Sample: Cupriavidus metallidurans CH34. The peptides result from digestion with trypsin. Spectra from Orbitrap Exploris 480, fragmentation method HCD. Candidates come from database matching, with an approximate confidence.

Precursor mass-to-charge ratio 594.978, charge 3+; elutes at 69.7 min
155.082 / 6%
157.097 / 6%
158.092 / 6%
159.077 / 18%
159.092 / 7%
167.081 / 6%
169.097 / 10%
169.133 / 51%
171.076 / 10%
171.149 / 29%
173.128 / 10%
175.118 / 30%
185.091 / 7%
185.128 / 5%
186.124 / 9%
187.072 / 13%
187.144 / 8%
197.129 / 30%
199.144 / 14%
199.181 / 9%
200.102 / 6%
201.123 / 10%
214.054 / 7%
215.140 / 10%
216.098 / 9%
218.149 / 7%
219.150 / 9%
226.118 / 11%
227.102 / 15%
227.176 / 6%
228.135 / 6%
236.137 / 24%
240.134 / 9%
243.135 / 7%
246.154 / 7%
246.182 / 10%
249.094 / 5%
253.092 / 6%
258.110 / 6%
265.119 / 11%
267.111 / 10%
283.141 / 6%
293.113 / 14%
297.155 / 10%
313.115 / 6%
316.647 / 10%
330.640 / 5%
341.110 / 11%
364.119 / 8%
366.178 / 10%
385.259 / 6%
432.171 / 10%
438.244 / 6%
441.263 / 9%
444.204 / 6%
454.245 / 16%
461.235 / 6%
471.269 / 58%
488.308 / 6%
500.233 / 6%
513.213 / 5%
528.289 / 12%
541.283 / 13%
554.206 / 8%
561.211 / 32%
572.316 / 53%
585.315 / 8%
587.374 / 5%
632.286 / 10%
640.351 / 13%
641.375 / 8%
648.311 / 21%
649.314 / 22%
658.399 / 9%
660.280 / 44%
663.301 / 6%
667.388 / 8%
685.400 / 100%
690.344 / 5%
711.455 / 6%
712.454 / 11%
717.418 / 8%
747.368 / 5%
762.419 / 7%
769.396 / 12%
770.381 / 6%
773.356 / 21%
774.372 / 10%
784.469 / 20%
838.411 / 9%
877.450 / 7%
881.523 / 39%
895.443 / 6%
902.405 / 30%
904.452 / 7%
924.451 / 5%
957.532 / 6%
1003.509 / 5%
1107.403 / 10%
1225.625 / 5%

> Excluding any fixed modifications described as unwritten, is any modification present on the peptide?
Yes, this peptide has oxidation on M2.

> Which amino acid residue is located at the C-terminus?
R, that is, arginine.

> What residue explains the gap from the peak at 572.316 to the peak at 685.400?
Subtraction gives 113.084, which matches the residue mass of leucine or isoleucine (L/I) (113.084).

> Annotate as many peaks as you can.
  158.092 y1-NH3+
  169.133 int. PV-CO
  175.118 y1+
  187.144 int. IT-CO
  197.129 int. PV
  200.102 int. QA
  215.140 int. IT
  226.118 int. PQ
  227.102 int. EP
  236.137 y4++
  243.135 int. IE
  246.154 y2+
  267.111 int. HE
  297.155 int. PQA
  330.640 b5++
  366.178 int. HEV
  432.171 b3+
  441.263 y8++
  454.245 y4-NH3+
  471.269 y4+
  500.233 b8++
  513.213 int. M(ox)HEV
  561.211 b4+
  572.316 y5+
  632.286 a5+
  660.280 b5+
  667.388 y6-H2O+
  685.400 y6+
  769.396 b13++
  773.356 b6+
  784.469 y7+
  838.411 b7-CH4SO+
  881.523 y8+
  902.405 b7+

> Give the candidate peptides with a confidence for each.
FM(ox)HEVIEPVITPQAR (99%)

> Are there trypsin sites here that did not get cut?
Zero.

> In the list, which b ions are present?
b3, b4, b5, b6, b7, b8 and b13.

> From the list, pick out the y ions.
y1, y2, y4, y5, y6, y7 and y8.

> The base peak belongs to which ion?
m/z 685.400 is due to y6+, that is, the last 6 residues (ITPQAR), charge 1+.